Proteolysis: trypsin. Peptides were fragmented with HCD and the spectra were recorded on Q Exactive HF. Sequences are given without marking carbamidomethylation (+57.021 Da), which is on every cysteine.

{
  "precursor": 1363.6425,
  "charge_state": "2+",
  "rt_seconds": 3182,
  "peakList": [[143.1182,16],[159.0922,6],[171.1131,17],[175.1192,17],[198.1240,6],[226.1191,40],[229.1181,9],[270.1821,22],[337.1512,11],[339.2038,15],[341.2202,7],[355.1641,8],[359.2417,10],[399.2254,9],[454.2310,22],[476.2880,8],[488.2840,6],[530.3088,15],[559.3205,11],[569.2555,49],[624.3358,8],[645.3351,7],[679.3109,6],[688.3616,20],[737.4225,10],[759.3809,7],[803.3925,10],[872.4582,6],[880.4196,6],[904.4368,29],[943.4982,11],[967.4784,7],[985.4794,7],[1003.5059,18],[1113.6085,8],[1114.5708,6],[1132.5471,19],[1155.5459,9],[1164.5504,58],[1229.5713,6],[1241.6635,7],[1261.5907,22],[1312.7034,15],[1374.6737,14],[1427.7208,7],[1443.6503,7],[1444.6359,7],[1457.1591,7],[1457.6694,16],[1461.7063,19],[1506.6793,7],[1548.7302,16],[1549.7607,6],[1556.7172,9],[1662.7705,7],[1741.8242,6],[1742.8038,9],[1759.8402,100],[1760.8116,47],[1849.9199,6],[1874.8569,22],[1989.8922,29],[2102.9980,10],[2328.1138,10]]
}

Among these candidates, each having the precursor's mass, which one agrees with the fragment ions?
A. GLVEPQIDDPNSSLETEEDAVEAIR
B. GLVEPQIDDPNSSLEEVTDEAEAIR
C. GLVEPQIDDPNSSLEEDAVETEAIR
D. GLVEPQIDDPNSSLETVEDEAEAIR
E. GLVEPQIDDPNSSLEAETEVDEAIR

B, which is GLVEPQIDDPNSSLEEVTDEAEAIR. How many b and y ions does each candidate match? 22 for A, 27 for B, 23 for C, 25 for D and 22 for E.

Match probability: 90%
Peak labels: 143.1182 = a2, 171.1131 = b2, 175.1192 = y1, 198.1240 = internal PQ-28, 226.1191 = internal PQ, 229.1181 = internal VE, 270.1821 = b3, 337.1512 = internal EPQ-18, 339.2038 = internal PQI, 355.1641 = internal EPQ, 359.2417 = y3, 399.2254 = b4, 454.2310 = internal VEPQ, 488.2840 = y4, 559.3205 = y5, 569.2555 = internal PQIDD, 624.3358 = b6, 688.3616 = y6, 737.4225 = b7, 803.3925 = y7, 880.4196 = y16^2, 904.4368 = y8, 967.4784 = b9, 1003.5059 = y9, 1132.5471 = y10, 1155.5459 = y21-18^2, 1164.5504 = y21^2, 1261.5907 = y11, 1374.6737 = y12, 1461.7063 = y13, 1548.7302 = y14, 1662.7705 = y15, 1741.8242 = y16-18, 1742.8038 = y16-17, 1759.8402 = y16, 1874.8569 = y17, 1989.8922 = y18, 2102.9980 = y19, 2328.1138 = y21